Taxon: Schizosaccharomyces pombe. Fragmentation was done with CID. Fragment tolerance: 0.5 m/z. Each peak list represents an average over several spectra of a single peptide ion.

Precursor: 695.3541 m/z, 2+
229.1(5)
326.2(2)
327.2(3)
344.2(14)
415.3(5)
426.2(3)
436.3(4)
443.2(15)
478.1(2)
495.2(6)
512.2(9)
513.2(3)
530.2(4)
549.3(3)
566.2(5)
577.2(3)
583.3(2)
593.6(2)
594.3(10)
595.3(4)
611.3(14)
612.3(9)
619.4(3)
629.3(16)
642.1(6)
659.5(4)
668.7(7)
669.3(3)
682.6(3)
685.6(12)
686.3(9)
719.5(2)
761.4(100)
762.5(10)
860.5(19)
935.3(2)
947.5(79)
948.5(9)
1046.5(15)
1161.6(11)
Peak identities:
ion	m/z
y4	436.3
y7 +PEV	761.4
y8 +V	860.5
y9 +S	947.5
y10 +V	1046.5
y11 +D	1161.6
b2 +NN	229.1
b3 +D	344.2
b4 +V	443.2
b5 +S	530.2
b6 +V	629.3
b3-H2O	326.2
b3-NH3	327.2
b4-NH3	426.2
b5-H2O	512.2
b6-H2O	611.3
a4	415.3
precursor-H2O(2+)	686.3
y7 M+1	762.5
y9 M+1	948.5
Plausible peptides:
- NNDVSVPEVFAAK (very strong)
PTMs: none
Formula: C61H96N16O21
Cleavages seen: 6 of 12
Protein: Uricase (SPCC1223.09, O74409)
Residues whose order the peaks leave open: P7-V9, F10-K13